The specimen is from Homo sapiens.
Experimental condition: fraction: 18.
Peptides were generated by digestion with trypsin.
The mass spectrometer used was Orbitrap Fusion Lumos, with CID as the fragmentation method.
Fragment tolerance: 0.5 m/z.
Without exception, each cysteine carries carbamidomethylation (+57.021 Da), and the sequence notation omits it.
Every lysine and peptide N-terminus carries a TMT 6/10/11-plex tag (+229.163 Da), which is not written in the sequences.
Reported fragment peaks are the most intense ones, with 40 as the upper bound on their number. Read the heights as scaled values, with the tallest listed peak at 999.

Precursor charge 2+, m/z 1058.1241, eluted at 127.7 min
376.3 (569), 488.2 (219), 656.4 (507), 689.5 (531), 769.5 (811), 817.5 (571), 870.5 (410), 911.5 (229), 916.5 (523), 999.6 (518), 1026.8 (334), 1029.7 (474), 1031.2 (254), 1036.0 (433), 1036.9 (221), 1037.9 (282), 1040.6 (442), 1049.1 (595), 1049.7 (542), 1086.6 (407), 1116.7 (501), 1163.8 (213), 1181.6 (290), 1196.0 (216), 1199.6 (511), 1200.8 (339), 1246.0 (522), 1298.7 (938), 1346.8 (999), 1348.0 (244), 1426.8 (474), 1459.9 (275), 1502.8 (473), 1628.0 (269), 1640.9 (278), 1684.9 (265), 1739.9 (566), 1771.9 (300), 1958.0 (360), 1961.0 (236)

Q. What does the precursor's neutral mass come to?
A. The m/z less the proton mass (1.00728), all multiplied by 2, is 2114.234 Da.

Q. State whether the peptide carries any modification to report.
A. No, none to report.

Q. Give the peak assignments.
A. y1 (376.3), b3 (488.2), b5 (656.4), y4 (689.5), b6 (769.5), y5 (817.5), b7 (870.5), y6 (916.5), b8 (999.6), y7 (1029.7), precursor-18^2 (1049.1), b9 (1086.6), y8 (1116.7), b10-18 (1181.6), b10 (1199.6), b11 (1298.7), y10 (1346.8), y10 iso1 (1348.0), b12 (1426.8), y11 (1459.9), y13 (1628.0), b14 (1640.9), y14 (1684.9), b15 (1739.9), y15 (1771.9)

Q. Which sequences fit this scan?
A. NSGPALTESLVQTLVK
Probability: 99%
Lower-ranked matches: none

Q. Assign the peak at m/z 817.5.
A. Peak m/z 817.5 -> y5: the last 5 residues (QTLVK), charge 1+.

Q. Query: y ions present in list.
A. y1, y4, y5, y6, y7, y8, y10, y11, y13, y14 and y15.

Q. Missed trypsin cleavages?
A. The peptide contains none.

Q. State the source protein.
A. Cyclin-dependent kinase 12 (CDK12, Q9NYV4), residues 1357 to 1372.